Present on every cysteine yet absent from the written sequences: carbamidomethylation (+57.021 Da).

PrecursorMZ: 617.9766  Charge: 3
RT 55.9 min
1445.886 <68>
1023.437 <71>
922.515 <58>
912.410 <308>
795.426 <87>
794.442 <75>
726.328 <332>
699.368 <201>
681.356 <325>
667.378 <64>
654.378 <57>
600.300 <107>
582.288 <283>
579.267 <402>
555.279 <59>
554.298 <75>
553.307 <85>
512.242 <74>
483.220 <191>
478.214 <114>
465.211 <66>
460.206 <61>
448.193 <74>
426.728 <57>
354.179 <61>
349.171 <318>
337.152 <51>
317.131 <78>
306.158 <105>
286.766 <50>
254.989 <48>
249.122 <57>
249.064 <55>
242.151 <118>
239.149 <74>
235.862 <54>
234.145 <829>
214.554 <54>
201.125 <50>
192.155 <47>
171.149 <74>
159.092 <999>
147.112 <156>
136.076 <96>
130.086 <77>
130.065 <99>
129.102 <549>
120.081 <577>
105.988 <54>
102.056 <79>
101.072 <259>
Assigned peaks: y1 147.112 | y2 234.145 | y3 349.171 | y4 478.214 | y5 579.267 | y6 726.328 | y7 912.410 | b5 600.300 | b6 699.368 | y1-H2O 129.102 | y1-NH3 130.086 | y4-H2O 460.206 | y7-NH3++ 448.193 | y8-NH3 1023.437 | b3-H2O 354.179 | b4-H2O 483.220 | b5-H2O 582.288 | b6-H2O 681.356 | b7-H2O 794.442 | b7-NH3 795.426 | b9-NH3++ 555.279 | a1 102.056 | int. LQ 242.151 | int. FT 249.122 | imm(Q) 101.072 | imm(F) 120.081 | imm(W) 159.092
Top hit: ENKEVVLQWFTEN(deam)SK
Confidence in the match: 99%
Mods: deamidation on N13 | Formula: C83H126N20O28 | Theoretical neutral mass: 1850.9050 Da | Mass error: +1.6 ppm | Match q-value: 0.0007 | From protein: Aminopeptidase N (ANPEP, P15144) | Organism: Homo sapiens | Order not shown by the fragments: E1-V5, L7-Q8

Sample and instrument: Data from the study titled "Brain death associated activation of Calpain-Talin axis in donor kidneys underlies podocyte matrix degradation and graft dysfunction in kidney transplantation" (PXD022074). The sample is from Homo sapiens. Recorded for this sample: run type: fraction series; material: kidney cortex biopsy, pooled; fraction: gel slice 06. Enzyme: trypsin. Run on Q Exactive HF.